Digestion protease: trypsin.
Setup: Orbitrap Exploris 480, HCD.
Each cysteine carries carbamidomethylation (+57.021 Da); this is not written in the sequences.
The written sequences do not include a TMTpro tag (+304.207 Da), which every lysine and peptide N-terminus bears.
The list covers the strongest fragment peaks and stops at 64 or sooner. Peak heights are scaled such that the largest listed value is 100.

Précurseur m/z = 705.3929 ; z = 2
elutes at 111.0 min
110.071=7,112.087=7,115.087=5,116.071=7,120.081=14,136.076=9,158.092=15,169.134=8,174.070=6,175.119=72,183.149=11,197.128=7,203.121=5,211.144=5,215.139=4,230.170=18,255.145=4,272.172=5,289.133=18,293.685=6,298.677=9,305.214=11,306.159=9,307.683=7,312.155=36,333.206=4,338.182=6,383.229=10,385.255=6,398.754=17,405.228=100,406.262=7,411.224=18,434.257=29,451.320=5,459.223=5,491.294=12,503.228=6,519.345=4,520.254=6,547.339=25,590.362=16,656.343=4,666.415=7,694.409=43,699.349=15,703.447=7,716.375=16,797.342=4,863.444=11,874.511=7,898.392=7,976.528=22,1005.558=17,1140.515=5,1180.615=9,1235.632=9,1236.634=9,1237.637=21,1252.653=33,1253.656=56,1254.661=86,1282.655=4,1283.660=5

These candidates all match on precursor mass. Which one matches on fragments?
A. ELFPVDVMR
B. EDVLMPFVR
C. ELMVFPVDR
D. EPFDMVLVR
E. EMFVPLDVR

A, that is, ELFPVDVMR. In terms of matched b and y ions, the counts are 11 for A, 3 for B, 5 for C, 3 for D and 3 for E.

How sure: 0.99
Annotated peaks: {"Imm-R-17": 112.087, "Imm-F": 120.081, "y(1)-17": 158.092, "int. PV-28": 169.134, "y(1)": 175.119, "int. PV": 197.128, "y(2)-17": 289.133, "intact tag": 305.214, "y(2)": 306.159, "int. PVD": 312.155, "y(3)": 405.228, "a(1)": 406.262, "int. PVDV": 411.224, "b(1)": 434.257, "int. FPVD": 459.223, "y(4)-17": 503.228, "a(2)": 519.345, "y(4)": 520.254, "b(2)": 547.339, "a(3)": 666.415, "b(3)": 694.409, "y(6)-17": 699.349, "y(6)": 716.375, "y(7)": 863.444, "y(8)": 976.528, "b(6)": 1005.558}
Likely co-fragmented peptide: WVLNGVELTNSEEYR [z=3] - y(2) 338.182, b(2) 590.362, b(3) 703.447, y(6) 797.342, b(5) 874.511, y(7) 898.392, y(9) 1140.515